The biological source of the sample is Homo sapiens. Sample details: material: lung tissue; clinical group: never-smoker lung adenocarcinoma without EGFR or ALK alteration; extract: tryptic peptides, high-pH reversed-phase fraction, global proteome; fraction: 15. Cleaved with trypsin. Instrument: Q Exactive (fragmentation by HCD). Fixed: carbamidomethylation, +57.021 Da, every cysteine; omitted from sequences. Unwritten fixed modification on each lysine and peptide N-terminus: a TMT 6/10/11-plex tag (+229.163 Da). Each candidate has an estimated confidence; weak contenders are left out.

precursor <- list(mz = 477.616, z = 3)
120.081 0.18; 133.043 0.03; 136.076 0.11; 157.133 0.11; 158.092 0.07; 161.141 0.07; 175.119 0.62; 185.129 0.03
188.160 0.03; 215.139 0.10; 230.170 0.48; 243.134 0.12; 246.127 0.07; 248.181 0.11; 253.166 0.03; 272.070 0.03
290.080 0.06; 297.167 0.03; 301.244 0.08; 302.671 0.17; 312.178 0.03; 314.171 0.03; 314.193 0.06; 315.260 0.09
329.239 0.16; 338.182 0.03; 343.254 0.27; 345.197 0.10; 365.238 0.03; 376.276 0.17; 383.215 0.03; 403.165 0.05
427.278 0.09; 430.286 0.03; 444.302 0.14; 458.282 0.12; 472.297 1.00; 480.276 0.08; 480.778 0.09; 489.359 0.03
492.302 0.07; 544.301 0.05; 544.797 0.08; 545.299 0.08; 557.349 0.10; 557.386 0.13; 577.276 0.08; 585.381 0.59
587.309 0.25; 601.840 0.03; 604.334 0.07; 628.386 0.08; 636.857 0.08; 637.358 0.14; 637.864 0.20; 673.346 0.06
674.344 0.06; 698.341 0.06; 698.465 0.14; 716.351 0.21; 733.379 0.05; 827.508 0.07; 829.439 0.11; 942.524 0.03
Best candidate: LELLECIRR
Confidence: high
Runners-up: n/a
Modifications: only the fixed ones
Chemical formula: C59[13C]4H112N17[15N]O17S
Theoretical neutral mass: 1429.8278 Da
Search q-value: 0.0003
Protein: Branched-chain-amino-acid aminotransferase, mitochondrial (BCAT2, O15382)
Protein's organism: Homo sapiens
Order taken from the database: I7-R8
Matched peaks: {"133.04": "immonium C(cam)", "158.09": "y1-NH3", "175.12": "y1", "215.14": "internal EL-CO", "230.17": "whole tag", "243.13": "internal EL", "272.07": "internal EC-H2O", "290.08": "internal EC", "302.67": "y4++", "314.19": "y2-NH3", "315.26": "a1", "343.25": "b1", "403.17": "internal LEC", "427.28": "y3-NH3", "444.30": "y3", "472.30": "b2", "480.28": "y7++", "480.78": "y7++ isotope", "544.80": "y8++", "545.30": "y8++ isotope", "557.39": "a3", "585.38": "b3", "587.31": "y4-NH3", "604.33": "y4", "698.47": "b4", "716.35": "y5-NH3", "733.38": "y5", "827.51": "b5", "829.44": "y6-NH3", "942.52": "y7-NH3"}